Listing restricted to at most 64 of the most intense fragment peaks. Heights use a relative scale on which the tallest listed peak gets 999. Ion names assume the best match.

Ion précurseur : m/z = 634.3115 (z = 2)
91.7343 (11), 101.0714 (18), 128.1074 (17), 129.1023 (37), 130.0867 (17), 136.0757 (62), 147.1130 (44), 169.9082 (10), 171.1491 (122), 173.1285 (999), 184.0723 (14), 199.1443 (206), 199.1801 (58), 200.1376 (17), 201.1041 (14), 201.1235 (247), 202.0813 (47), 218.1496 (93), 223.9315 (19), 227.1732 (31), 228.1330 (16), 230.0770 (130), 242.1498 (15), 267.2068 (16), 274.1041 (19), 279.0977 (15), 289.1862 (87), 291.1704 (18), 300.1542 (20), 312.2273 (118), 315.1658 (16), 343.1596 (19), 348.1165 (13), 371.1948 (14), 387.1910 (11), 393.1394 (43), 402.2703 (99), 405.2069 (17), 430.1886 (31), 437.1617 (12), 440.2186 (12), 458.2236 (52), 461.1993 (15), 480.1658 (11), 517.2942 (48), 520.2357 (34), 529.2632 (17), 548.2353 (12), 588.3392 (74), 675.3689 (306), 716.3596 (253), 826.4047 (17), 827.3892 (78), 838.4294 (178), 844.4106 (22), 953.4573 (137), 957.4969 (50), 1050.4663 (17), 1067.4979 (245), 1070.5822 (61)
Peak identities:
y1: 147.1130
y2: 218.1496
y3: 289.1862
y4: 402.2703
y5: 517.2942
y6: 588.3392
y7: 675.3689
y8: 838.4294
y9: 953.4573
y10: 1067.4979
b2: 201.1235
b3: 315.1658
b4: 430.1886
b10: 1050.4663
y1-18: 129.1023
y1-17: 130.0867
y2-18: 200.1376
a2: 173.1285
internal ND-28: 202.0813
internal LN: 228.1330
internal ND: 230.0770
internal SAD: 274.1041
internal DY: 279.0977
internal ADL: 300.1542
internal LND: 343.1596
internal ADLA: 371.1948
internal NDY: 393.1394
imm. Y: 136.0757
First choice: SLNDYSADLAAK, 99%
Modifications: none; Molecular formula: C54H86N14O21; Precursor mass error: -0.6 ppm; Explained intensity: 69%; Backbone bonds with an ion: 10 of 11; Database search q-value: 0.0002; Protein match: NADP-dependent oxidoreductase domain-containing protein (BJF96_g9469, A0A2J8DSQ4); Protein positions: 280-291; Neutral mass: 1266.608 Da

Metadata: Organism of origin: Verticillium dahliae JR2. The sample: strain: JR2; material: mycelium; medium: simulated xylem medium; time: 2 days; extract: GFP pull-down eluate. Peptides were generated by digestion with trypsin. Spectra from Q Exactive HF. Note that fragments of known charge are reported as if singly charged.